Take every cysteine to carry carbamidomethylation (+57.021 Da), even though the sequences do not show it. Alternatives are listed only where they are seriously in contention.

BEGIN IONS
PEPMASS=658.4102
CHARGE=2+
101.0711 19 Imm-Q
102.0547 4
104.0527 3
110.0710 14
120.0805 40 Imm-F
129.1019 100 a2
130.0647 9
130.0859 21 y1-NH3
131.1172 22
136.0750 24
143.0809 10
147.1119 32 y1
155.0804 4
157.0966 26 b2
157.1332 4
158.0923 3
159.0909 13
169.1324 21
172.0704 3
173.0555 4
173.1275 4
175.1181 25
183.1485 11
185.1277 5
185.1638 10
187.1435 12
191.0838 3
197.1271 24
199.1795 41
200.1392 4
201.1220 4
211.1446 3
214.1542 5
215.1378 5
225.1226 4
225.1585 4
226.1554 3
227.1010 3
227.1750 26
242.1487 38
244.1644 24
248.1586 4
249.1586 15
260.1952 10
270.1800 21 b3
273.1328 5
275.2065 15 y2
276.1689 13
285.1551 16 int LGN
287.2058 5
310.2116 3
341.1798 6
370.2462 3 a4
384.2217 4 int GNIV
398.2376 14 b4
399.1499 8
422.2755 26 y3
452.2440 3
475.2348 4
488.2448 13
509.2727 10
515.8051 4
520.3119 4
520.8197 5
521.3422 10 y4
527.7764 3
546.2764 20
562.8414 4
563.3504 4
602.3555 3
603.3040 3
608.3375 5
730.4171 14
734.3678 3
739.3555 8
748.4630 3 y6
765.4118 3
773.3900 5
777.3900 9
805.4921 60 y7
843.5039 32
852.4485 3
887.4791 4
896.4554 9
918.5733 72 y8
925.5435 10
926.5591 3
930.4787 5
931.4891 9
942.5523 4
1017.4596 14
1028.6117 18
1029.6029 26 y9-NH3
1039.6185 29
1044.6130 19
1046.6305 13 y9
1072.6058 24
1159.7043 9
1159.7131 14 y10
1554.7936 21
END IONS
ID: GVLQLGNIVFKK
Estimated confidence: 99%
Molecular formula: C62H106N16O15 | Monoisotopic mass: 1314.8024 Da | Mass error: +2.7 ppm | Bond coverage: 9 of 11 | Protein match: Myosin-9 (MYH9, P35579) | Position in protein: 345-356 | Neutral mass: 1314.806 Da

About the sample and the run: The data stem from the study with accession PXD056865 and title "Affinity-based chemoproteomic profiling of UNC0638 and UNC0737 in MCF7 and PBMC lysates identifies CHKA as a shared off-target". Source species: Homo sapiens. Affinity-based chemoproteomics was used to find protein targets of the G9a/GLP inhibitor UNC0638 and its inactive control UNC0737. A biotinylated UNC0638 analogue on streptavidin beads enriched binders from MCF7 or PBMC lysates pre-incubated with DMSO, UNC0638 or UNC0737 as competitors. Recorded for this sample: strain: peripheral blood mononuclear cells; material: whole cell lysate; extract: affinity pull-down on immobilised UNC0965 (biotinylated UNC0638). The proteins had been digested by trypsin. MS instrument: Q Exactive. The peak lists were processed by MaxQuant, which moves fragments of known charge to their 1+ m/z.